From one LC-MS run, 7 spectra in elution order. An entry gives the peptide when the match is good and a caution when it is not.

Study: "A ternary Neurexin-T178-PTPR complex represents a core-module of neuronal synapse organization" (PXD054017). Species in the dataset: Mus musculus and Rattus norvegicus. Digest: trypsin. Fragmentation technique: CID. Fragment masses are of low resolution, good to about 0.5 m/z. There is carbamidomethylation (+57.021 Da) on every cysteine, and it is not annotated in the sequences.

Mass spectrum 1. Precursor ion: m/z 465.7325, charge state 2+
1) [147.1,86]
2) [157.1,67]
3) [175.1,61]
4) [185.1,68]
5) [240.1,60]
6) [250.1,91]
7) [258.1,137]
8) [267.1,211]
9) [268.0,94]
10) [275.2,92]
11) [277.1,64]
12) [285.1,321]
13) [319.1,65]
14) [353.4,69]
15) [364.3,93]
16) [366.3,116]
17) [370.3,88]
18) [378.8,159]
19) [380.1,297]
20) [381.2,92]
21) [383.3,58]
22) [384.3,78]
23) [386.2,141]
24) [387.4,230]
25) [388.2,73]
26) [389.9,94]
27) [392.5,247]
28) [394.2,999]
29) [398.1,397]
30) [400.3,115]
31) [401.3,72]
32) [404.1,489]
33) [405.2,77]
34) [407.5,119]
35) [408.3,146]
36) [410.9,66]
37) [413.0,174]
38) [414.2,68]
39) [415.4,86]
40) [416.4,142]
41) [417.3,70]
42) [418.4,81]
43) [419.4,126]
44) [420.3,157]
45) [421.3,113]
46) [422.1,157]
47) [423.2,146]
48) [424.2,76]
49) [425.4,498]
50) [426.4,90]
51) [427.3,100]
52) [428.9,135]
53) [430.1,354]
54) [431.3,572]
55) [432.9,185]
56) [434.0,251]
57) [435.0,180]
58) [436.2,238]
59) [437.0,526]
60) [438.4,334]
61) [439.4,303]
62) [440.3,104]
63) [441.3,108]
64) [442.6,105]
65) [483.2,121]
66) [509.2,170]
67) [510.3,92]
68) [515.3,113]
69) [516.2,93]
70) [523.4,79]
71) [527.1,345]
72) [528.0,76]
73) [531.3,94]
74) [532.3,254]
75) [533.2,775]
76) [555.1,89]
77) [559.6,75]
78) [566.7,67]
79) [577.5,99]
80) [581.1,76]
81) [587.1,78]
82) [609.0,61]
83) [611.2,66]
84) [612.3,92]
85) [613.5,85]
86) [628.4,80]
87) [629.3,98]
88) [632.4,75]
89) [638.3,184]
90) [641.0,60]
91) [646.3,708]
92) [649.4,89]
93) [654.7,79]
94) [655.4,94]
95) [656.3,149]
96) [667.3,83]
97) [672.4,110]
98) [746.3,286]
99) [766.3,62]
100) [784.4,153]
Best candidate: [+27.9949]-QQLEEQK
Est. probability: 0.85
Labelled peaks: 147.1 [y1 +K], 275.2 [y2 +Q], 404.1 [y3 +E], 533.2 [y4 +E], 646.3 [y5 +L], 157.1 [b1 +[+27.9949]-Q], 285.1 [b2 +Q], 398.1 [b3 +L], 527.1 [b4 +E], 656.3 [b5 +E], 267.1 [b2-18], 380.1 [b3-18], 509.2 [b4-18], 766.3 [b6-18], 258.1 [y2-17 or y4-18(2+)], 405.2 [y3 M+1], 528.0 [b4 M+1]

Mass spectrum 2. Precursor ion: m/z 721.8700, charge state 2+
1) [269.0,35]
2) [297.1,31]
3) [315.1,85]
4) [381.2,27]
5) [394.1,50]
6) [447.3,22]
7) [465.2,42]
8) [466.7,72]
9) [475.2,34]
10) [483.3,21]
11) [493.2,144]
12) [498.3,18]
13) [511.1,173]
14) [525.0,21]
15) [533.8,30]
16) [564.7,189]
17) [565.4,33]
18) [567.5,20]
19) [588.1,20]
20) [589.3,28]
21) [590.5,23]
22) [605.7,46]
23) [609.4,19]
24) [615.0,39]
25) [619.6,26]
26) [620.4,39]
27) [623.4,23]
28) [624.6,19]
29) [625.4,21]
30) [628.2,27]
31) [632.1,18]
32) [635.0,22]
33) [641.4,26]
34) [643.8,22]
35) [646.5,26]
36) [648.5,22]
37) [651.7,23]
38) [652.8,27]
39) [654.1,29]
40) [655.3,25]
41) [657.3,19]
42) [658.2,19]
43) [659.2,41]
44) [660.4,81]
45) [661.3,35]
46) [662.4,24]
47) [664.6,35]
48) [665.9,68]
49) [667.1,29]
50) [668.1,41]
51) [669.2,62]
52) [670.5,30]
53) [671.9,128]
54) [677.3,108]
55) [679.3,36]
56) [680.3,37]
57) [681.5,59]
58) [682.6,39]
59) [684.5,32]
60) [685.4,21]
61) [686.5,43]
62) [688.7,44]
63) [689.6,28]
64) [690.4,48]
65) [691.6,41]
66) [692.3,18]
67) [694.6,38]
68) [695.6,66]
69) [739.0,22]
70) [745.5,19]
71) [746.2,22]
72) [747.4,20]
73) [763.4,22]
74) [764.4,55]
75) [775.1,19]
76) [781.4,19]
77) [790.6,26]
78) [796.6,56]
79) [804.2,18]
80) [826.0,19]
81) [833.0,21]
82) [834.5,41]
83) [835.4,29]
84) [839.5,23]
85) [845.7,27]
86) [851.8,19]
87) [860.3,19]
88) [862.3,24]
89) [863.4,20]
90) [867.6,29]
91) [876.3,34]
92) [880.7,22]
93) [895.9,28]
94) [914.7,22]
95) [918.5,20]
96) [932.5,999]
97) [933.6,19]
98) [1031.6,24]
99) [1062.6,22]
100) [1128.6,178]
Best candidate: [+27.9949]-QGTPVPASGPAAAYK
Est. probability: 0.90
Labelled peaks: 381.2 [y3 +AYK], 620.4 [y6 +PAA], 677.3 [y7 +G], 764.4 [y8 +S], 932.5 [y10 +PA], 1031.6 [y11 +V], 1128.6 [y12 +P], 564.7 [y12(2+)], 315.1 [b3 +[+27.9949]-QGT], 511.1 [b5 +PV], 679.3 [b7 +PA], 1062.6 [b12], 660.4 [y7-17], 297.1 [b3-18], 394.1 [b4-18], 493.2 [b5-18], 483.3 [a5], 933.6 [y10 M+1]

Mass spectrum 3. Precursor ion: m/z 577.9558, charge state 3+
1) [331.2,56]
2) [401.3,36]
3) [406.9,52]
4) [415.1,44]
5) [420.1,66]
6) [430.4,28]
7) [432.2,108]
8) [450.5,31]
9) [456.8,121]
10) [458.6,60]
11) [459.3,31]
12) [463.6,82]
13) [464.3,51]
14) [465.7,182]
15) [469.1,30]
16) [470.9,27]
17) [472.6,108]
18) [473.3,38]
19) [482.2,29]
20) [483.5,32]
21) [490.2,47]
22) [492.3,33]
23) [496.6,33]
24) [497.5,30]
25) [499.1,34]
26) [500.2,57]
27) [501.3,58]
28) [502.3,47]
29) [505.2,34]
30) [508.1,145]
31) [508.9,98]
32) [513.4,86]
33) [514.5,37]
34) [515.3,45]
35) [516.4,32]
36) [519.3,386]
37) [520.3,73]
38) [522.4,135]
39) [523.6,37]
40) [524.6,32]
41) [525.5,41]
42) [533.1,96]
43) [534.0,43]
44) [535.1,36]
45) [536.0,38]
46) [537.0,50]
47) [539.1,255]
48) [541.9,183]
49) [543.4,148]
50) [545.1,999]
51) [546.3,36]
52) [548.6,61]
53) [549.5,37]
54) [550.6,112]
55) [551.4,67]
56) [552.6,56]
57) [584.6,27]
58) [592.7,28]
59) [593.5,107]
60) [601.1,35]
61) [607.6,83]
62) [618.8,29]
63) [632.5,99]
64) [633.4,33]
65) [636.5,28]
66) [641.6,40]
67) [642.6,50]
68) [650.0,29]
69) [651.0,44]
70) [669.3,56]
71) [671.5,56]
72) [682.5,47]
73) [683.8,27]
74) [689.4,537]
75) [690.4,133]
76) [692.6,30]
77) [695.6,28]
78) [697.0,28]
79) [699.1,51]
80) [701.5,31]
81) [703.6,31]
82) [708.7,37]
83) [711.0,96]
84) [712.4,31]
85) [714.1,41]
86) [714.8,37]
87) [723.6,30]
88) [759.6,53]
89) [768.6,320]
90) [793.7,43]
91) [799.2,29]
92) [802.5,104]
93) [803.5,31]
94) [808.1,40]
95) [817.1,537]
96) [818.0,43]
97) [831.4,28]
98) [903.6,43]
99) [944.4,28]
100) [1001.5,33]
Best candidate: VPN[+0.9840]GYHCTLGLSTGVR
Est. probability: 0.98
Labelled peaks: 331.2 [y3 +GVR], 432.2 [y4 +T], 519.3 [y5 +S], 632.5 [y6 +L], 689.4 [y7 +G], 802.5 [y8 +L], 903.6 [y9 +T], 711.0 [y13(2+)], 768.6 [y14(2+) +N[+0.9840]], 817.1 [y15(2+) +P], 545.1 [y15(3+)], 669.3 [b6], 465.7 [b8(2+) +CT], 522.4 [b9(2+) +L], 550.6 [b10(2+) +G], 607.6 [b11(2+) +L], 456.8 [b8-18(2+)], 513.4 [b9-18(2+)], 541.9 [b10-18(2+)], 520.3 [y5 M+1], 633.4 [y6 M+1], 690.4 [y7 M+1], 803.5 [y8 M+1]

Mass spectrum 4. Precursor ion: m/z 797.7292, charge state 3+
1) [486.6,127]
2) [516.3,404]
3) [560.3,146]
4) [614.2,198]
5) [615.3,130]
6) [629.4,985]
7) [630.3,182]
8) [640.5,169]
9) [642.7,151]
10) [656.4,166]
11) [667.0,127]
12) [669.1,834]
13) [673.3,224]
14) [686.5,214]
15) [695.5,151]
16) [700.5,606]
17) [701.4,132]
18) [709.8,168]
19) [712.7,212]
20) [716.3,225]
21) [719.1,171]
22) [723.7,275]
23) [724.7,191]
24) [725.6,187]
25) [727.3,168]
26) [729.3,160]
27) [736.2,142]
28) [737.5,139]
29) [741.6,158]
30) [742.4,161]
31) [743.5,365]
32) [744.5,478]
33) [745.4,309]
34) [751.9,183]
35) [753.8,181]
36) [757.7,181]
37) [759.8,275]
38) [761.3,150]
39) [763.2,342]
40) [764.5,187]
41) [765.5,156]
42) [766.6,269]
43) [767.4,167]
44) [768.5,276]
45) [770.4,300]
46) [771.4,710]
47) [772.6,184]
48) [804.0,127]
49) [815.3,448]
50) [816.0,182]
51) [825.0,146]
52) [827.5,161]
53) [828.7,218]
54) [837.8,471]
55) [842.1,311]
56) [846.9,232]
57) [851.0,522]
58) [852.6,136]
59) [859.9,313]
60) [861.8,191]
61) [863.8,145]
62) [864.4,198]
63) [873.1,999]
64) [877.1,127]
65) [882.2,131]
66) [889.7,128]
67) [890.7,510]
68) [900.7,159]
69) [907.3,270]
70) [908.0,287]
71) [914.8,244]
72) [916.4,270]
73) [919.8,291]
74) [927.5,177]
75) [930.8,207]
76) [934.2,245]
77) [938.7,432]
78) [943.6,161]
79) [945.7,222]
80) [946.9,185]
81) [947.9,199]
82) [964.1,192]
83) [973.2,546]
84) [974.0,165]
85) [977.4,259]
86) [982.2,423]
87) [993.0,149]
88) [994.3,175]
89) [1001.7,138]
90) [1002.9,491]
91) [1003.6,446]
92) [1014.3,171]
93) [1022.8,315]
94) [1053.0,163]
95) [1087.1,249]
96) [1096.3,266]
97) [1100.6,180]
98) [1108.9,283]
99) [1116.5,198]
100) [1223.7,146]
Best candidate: AEEVMLAEENKN[+0.9840]SGTSALEVLR
Est. probability: 0.70
Other candidates: AEEVMLAEEN[+0.9840]KNSGTSALEVLR (confidence 0.15)
Labelled peaks for the leading candidate: 516.3 [y4], 629.4 [y5 +L], 700.5 [y6 +A], 945.7 [y9 +GTS], 695.5 [y13(2+)], 859.9 [y16(2+) +AEE], 916.4 [y17(2+) +L], 982.2 [y18(2+) +M], 560.3 [b5], 673.3 [b6 +L], 744.5 [b7 +A], 1116.5 [b10 +EEN], 882.2 [b17(2+)], 938.7 [b18(2+) +L], 1002.9 [b19(2+) +E], 630.3 [y5 M+1], 701.4 [y6 M+1]

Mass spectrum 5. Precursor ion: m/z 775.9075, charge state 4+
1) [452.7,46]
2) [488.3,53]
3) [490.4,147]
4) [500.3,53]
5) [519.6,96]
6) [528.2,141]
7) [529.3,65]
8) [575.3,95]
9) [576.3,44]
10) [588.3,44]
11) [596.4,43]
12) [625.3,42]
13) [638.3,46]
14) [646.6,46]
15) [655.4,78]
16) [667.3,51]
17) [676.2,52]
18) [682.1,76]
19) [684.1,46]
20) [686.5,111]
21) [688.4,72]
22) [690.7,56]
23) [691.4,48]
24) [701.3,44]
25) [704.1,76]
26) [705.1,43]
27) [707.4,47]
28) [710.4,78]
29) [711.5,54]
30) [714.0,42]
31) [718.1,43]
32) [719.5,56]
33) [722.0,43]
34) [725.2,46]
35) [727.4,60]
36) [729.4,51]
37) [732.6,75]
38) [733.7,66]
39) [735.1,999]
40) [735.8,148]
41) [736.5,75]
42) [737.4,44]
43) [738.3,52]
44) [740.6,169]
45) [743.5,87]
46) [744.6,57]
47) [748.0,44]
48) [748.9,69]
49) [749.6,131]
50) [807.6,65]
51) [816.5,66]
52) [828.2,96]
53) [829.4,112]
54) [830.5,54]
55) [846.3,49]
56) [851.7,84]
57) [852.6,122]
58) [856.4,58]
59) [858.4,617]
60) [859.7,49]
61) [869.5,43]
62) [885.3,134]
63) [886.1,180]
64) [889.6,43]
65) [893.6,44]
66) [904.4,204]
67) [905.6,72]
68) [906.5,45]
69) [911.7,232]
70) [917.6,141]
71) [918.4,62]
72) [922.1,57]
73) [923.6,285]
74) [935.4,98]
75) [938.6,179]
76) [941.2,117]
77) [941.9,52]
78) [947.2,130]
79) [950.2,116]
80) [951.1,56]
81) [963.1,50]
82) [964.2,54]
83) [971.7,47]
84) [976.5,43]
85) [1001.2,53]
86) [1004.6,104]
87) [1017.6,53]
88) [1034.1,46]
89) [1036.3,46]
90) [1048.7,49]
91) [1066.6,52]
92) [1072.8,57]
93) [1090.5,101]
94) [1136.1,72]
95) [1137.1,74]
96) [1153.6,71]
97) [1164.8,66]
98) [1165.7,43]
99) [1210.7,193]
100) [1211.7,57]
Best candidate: LFAPVPFPSGSTEDVSPGGGPAQ[+0.9840]PPPLPQKK
Est. probability: 0.60
Other candidates: LFAPVPFPSGSTEDVSPGGGPAQPPPLPQKK via the M+1 peak (confidence 0.15)
Labelled peaks for the leading candidate: 710.4 [y6], 904.4 [y8 +PP], 735.1 [y15(2+)], 886.1 [y18(2+) +DVS], 858.4 [y26(3+)], 528.2 [b5], 625.3 [b6 +P], 869.5 [b8 +FP], 938.6 [b9-18], 529.3 [b5 M+1], 905.6 [y8 M+1]

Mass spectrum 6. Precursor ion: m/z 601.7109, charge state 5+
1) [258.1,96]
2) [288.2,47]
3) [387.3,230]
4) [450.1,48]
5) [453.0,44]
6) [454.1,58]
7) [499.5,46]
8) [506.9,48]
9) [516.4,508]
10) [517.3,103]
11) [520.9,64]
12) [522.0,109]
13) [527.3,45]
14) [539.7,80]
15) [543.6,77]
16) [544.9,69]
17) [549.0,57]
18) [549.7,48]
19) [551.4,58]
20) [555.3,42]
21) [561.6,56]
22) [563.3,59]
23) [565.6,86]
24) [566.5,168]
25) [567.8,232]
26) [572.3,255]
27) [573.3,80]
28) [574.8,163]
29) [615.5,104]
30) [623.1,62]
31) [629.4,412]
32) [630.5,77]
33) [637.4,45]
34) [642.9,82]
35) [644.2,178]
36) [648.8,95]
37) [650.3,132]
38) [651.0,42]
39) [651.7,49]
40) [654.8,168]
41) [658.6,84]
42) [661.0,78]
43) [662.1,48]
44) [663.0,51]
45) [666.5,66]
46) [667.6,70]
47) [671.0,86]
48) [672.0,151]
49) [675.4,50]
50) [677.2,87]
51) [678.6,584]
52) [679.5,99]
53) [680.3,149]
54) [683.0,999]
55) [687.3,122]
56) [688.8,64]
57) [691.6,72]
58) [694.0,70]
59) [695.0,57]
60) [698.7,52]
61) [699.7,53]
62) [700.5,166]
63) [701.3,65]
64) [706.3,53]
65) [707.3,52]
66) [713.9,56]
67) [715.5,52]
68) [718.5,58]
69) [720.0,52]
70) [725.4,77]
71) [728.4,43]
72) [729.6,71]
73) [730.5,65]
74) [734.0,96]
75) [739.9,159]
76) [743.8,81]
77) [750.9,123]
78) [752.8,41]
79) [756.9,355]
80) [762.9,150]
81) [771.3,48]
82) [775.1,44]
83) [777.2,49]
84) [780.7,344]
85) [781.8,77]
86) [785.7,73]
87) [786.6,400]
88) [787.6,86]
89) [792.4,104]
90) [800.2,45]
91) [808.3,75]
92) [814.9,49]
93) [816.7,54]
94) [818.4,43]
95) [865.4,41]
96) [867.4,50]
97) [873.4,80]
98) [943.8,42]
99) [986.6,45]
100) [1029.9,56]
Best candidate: AWIDKAEEVMLAEENKNSGTSALEVLR via the M+1 peak
Est. probability: 0.99
Labelled peaks: 288.2 [y2 +LR], 387.3 [y3 +V], 516.4 [y4 +E], 629.4 [y5 +L], 700.5 [y6 +A], 258.1 [b2 +AW], 522.0 [b9(2+)], 644.2 [b11(2+) +ML], 743.8 [b13(2+) +AE], 687.3 [b18(3+)], 739.9 [b20(3+) +GT], 873.4 [b24(3+)], 517.3 [y4 M+1], 630.5 [y5 M+1]

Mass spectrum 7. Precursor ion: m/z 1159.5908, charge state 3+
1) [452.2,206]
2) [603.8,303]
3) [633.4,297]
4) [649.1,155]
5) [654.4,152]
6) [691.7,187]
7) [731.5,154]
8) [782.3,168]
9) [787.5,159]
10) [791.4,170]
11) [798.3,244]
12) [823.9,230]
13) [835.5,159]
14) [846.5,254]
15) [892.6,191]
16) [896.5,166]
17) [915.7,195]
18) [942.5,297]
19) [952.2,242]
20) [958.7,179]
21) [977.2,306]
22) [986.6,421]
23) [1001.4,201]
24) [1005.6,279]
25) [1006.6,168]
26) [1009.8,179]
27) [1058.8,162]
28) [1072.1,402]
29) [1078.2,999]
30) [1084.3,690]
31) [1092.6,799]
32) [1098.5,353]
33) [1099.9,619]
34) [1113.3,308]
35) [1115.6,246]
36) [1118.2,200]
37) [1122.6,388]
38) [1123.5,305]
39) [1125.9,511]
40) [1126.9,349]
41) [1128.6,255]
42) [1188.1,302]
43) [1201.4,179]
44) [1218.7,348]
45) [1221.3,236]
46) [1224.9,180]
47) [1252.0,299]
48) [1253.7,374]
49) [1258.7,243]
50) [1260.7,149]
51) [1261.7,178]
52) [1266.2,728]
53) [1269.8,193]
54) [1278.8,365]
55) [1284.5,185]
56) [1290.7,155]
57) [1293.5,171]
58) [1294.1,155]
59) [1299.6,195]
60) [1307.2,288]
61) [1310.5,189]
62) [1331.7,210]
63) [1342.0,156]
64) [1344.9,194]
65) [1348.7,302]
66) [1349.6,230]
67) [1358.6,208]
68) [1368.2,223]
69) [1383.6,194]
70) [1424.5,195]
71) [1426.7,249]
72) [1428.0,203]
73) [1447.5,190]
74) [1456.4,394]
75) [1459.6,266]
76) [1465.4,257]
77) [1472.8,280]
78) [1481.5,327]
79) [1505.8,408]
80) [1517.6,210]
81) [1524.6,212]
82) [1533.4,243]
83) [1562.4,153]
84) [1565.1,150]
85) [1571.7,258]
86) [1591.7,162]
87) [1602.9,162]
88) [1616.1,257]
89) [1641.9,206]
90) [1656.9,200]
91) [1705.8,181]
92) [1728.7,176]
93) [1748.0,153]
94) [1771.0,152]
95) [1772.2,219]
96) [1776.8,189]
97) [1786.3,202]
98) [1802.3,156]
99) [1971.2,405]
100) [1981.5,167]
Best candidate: LIPDCPDVIVFITSAETVNLWSLTDEVICR via the M+1 peak
Est. probability: 0.90
Labelled peaks: 791.4 [y6], 892.6 [y7 +T], 1005.6 [y8 +L], 1092.6 [y9 +S], 1278.8 [y10 +W], 1505.8 [y12 +NL], 1705.8 [y14 +TV], 1122.6 [b10], 1269.8 [b11 +F], 1641.9 [b15], 1771.0 [b16 +E], 1971.2 [b18 +TV], 1099.9 [b20(2+) +NL], 1465.4 [b26(2+)], 1571.7 [b28(2+) +VI], 1260.7 [y10-18], 1261.7 [y10-17], 977.2 [b18-18(2+)], 1456.4 [b26-18(2+)], 1562.4 [b28-18(2+)], 1006.6 [y8 M+1], 1123.5 [b10 M+1]